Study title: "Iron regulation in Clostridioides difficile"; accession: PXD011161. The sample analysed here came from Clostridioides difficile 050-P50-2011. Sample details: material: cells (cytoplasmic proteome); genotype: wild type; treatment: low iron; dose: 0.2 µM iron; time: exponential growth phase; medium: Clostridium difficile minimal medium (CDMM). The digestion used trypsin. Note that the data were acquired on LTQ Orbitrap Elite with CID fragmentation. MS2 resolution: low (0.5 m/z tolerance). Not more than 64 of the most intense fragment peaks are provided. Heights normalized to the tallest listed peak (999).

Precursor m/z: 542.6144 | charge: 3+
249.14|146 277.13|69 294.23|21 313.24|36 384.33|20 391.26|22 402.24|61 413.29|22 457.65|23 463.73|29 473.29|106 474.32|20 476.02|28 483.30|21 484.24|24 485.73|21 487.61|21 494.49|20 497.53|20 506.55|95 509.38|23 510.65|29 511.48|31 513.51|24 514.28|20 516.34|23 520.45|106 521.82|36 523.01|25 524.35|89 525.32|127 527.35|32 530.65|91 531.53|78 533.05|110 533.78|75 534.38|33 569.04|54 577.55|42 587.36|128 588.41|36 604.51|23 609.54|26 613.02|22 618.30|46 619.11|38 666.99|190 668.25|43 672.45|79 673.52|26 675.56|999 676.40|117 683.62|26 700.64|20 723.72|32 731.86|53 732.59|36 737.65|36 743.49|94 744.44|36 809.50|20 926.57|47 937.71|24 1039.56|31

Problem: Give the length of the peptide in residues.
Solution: 13 residues.

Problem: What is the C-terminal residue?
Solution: R = arginine.

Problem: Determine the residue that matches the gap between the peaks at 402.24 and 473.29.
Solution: The gap amounts to 71.05; the matching residue is alanine (A) at residue mass 71.04.

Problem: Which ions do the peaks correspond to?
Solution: {"a2": 249.14, "b2": 277.13, "b3": 391.26, "y3": 402.24, "b7++": 463.73, "y4": 473.29, "y4 isotope": 474.32, "b8++": 520.45, "y5": 587.36, "y5 isotope": 588.41, "y10++": 618.30, "y11++": 675.56, "y12++": 731.86, "b7": 926.57, "b8": 1039.56}

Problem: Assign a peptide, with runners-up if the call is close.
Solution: YLNEKYDINANIR (confidence 0.99)

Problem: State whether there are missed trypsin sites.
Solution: 1 missed: after K5.

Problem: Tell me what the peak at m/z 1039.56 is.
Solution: The peak at m/z 1039.56 is the ion b8, which here means the first 8 residues (YLNEKYDI), charge 1+.